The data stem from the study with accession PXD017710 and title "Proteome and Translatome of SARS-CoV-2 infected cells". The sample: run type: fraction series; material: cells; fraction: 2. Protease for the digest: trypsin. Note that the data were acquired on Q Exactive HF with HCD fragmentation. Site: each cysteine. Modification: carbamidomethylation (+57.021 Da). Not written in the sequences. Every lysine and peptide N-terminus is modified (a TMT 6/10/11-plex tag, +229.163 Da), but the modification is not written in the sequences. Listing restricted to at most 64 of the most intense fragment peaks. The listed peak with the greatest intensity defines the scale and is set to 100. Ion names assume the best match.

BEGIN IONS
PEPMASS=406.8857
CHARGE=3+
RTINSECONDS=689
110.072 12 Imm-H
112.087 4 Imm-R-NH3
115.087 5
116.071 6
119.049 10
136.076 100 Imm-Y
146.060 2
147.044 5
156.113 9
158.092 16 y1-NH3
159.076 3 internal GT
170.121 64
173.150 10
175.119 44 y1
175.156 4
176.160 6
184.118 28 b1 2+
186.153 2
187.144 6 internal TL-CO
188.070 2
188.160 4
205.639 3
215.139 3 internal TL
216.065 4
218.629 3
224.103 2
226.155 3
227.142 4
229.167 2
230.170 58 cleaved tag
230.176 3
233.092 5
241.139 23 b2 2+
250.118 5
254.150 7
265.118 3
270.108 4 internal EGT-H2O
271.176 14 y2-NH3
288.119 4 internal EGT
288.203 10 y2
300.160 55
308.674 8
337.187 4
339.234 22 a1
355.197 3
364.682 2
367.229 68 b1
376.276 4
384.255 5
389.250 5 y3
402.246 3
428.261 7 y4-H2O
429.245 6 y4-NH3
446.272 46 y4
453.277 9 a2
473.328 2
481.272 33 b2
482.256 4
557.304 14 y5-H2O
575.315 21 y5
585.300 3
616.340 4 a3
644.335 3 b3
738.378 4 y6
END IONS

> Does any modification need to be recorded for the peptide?
No, none to report.

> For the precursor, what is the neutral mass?
Mass (neutral) 1217.635 Da, computed as (m/z − 1.00728) × 3.

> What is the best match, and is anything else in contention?
HNYEGTLR
Estimated probability: 99%

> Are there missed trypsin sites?
No.

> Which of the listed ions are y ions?
y1, y2, y3, y4, y5 and y6.

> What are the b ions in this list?
b1, b2 and b3.